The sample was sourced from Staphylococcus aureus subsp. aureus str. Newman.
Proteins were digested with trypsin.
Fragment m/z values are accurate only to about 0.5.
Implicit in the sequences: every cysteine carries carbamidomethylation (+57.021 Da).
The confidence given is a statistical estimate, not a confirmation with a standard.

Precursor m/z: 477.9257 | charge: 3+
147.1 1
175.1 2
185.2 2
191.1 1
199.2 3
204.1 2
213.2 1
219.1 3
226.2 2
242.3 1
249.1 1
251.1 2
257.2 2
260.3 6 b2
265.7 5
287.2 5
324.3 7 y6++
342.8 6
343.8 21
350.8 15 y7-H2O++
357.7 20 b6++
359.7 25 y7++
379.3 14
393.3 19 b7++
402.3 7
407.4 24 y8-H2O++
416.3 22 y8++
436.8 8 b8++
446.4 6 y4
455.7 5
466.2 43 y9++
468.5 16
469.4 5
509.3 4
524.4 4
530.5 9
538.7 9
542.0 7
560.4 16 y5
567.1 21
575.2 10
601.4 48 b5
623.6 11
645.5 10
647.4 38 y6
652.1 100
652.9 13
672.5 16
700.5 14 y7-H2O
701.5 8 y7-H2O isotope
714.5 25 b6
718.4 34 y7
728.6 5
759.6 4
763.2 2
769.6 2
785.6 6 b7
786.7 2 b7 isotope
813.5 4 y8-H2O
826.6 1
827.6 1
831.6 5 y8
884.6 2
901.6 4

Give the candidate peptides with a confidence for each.
MKEIVIASNNQGK
Confidence: 99%

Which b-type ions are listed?
b2, b5, b6, b7 and b8.